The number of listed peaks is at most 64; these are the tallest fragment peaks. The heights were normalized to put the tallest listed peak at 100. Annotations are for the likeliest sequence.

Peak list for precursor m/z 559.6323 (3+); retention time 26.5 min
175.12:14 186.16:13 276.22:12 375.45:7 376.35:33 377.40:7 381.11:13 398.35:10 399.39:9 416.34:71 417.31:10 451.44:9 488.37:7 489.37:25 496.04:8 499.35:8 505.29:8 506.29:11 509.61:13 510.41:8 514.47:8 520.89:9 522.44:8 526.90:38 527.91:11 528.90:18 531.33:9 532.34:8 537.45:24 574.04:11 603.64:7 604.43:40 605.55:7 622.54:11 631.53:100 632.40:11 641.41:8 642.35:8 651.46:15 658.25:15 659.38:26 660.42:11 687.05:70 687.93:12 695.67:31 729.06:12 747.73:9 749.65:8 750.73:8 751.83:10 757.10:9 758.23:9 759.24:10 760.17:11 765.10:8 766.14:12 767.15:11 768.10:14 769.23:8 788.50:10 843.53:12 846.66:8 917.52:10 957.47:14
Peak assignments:
y1	175.12
b1	376.35
b1 M+1	377.40
y3	416.34
y3 M+1	417.31
b2	489.37
y4	531.33
y8^2+	537.45
b7^2+	574.04
b3	604.43
b3 M+1	605.55
b8-18^2+	622.54
b8^2+	631.53
y5-18	641.41
y10^2+	651.46
y5	659.38
y5 M+1	660.42
b9^2+	695.67
y6	788.50
y7	917.52
ID: [iTRAQ8plex]-ALDREEQDQLR
Posterior probability: 99%
PTMs: an iTRAQ 8-plex tag on the N-terminus | Molecular formula: C62[13C]7H117N22[15N]O25 | Precursor mass error: -2.7 ppm | Matched intensity: 47% | Bond coverage: 10 of 10 | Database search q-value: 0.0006 | Protein match: RCG49357 (Pcdhb13, A6J369)

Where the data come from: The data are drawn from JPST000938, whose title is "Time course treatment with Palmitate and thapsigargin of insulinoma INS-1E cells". The specimen is from Rattus rattus. Recorded for this sample: material: INS-1E insulinoma cells; strain: INS-1E. The proteins were cleaved with trypsin. Instrument = LTQ Orbitrap Velos; fragmentation = CID. Fragment masses are of low resolution, good to about 0.5 m/z.